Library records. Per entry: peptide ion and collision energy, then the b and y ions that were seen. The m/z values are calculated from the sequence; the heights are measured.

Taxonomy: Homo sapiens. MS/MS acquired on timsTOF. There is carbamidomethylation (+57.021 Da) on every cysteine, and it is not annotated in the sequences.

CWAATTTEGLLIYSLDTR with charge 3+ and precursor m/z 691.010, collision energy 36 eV
    276.167 25 <y2>
    347.117 36 <b2>
    391.194 31 <y3>
    418.154 34 <b3>
    489.191 26 <b4>
    504.278 23 <y4>
    590.239 24 <b5>
    591.310 52 <y5>
    690.872 42 <y12++>
    691.287 17 <b6>
    754.373 55 <y6>
    792.335 22 <b7>
    867.457 100 <y7>
    978.399 24 <b9>
    980.541 35 <y8>
    1091.483 10 <b10>
    1093.625 30 <y9>
    1150.647 11 <y10>

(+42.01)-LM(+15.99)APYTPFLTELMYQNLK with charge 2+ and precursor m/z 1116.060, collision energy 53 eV
    374.240 93 <y3>
    502.298 78 <y4>
    665.362 100 <y5>
    796.402 39 <y6>
    1038.529 63 <y8>
    1139.577 58 <y9>

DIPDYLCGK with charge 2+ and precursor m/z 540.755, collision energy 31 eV
    364.165 43 <y3>
    477.249 57 <y4>
    640.312 26 <y5>
    755.339 100 <y6>
    852.392 72 <y7>

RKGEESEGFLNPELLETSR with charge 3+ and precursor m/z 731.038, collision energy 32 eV
    363.199 47 <y3>
    408.696 35 <b7++>
    471.267 37 <b4>
    472.756 100 <y8++>
    492.241 32 <y4>
    510.741 48 <b9++>
    529.777 73 <y9++>
    567.283 52 <b10++>
    586.320 33 <y10++>
    600.310 62 <b5>
    605.325 32 <y5>
    624.304 96 <b11++>
    672.831 48 <b12++>
    687.342 59 <b6>
    718.409 56 <y6>
    737.352 28 <b13++>
    793.894 49 <b14++>
    816.385 30 <b7>
    847.452 22 <y7>
    873.406 12 <b8>
    914.957 39 <b16++>
    925.444 42 <y16++>
    944.505 42 <y8>
    953.955 60 <y17++>
    1020.474 20 <b9>
    1058.548 29 <y9>
    1133.559 23 <b10>
    1171.632 28 <y10>
    1247.601 21 <b11>

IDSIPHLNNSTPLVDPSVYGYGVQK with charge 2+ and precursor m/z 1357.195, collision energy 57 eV
    651.346 41 <y6>
    776.430 53 <b7>
    890.473 82 <b8>
    1091.548 50 <b10>
    1097.563 42 <y10>
    1192.596 100 <b11>

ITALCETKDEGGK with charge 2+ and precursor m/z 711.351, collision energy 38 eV
    505.225 50 <y5>
    633.320 49 <y6>
    734.368 79 <y7>
    863.411 100 <y8>
    1023.441 24 <y9>

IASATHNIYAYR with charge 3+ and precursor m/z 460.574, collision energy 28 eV
    409.219 17 <y3>
    468.738 59 <y7++>
    519.262 48 <y8++>
    554.780 32 <y9++>
    572.283 38 <y4>
    598.296 47 <y10++>
    633.815 100 <y11++>
    685.367 32 <y5>
    695.347 30 <b7>
    799.410 45 <y6>
    936.469 60 <y7>

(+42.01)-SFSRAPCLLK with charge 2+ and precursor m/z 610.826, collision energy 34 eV
    277.118 20 <b2>
    364.150 21 <b3>
    533.312 13 <y4>
    591.289 15 <b5>
    630.364 100 <y5>
    688.341 8 <b6>
    944.535 38 <y8>
    1074.540 26 <b9>
    1091.603 3 <y9>

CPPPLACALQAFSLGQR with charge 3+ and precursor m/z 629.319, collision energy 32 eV
    258.091 44 <b2>
    360.199 75 <y3>
    473.283 56 <y4>
    560.315 39 <y5>
    636.317 100 <b6>
    707.383 18 <y6>
    778.421 66 <y7>
    867.385 73 <b8>
    906.479 26 <y8>
    980.469 56 <b9>

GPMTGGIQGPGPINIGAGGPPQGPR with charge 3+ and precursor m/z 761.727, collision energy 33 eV
    286.122 45 <b3>
    326.182 63 <y6++>
    329.193 45 <y3>
    383.204 64 <y8++>
    387.170 60 <b4>
    418.722 90 <y9++>
    444.191 32 <b5>
    457.252 18 <y4>
    501.213 15 <b6>
    554.305 42 <y5>
    614.297 43 <b7>
    651.357 77 <y6>
    694.376 83 <y15++>
    708.379 43 <y7>
    742.355 25 <b8>
    742.902 26 <y16++>
    765.400 78 <y8>
    771.413 76 <y17++>
    799.377 18 <b9>
    835.442 52 <y18++>
    836.437 55 <y9>
    891.984 40 <y19++>
    893.459 100 <y10>
    953.451 25 <b11>
    999.529 13 <y22++>
    1006.543 54 <y11>
    1120.586 55 <y12>
    1163.588 17 <b13>
    1277.631 44 <b14>

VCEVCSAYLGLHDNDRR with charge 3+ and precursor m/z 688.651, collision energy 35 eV
    260.106 14 <b2>
    331.220 20 <y2>
    338.162 7 <y5++>
    389.149 29 <b3>
    406.692 4 <y6++>
    446.247 3 <y3>
    463.234 7 <y7++>
    488.217 8 <b4>
    491.744 12 <y8++>
    548.286 5 <y9++>
    560.290 23 <y4>
    629.818 7 <y10++>
    648.248 6 <b5>
    665.337 29 <y11++>
    675.317 9 <y5>
    708.853 58 <y12++>
    788.868 95 <y13++>
    806.317 3 <b7>
    812.376 7 <y6>
    838.402 79 <y14++>
    902.923 100 <y15++>
    925.460 1 <y7>
    969.380 1 <b8>
    982.481 10 <y8>
    982.939 27 <y16++>
    1082.464 1 <b9>
    1095.565 1 <y9>
    1139.486 2 <b10>
    1258.629 2 <y10>
    1329.666 2 <y11>

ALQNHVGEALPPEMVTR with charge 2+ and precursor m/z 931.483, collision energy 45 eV
    506.276 72 <y4>
    564.289 16 <b5>
    663.357 99 <b6>
    829.424 56 <y7>
    849.421 40 <b8>
    920.458 100 <b9>
    1130.595 87 <b11>

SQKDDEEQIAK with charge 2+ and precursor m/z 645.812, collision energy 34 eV
    331.234 92 <y3>
    459.220 25 <b4>
    459.293 60 <y4>
    574.247 99 <b5>
    588.335 86 <y5>
    703.289 98 <b6>
    717.378 57 <y6>
    832.332 79 <b7>
    832.405 34 <y7>
    947.432 100 <y8>
    960.391 61 <b8>
    1073.475 99 <b9>
    1075.527 51 <y9>
    1144.512 34 <b10>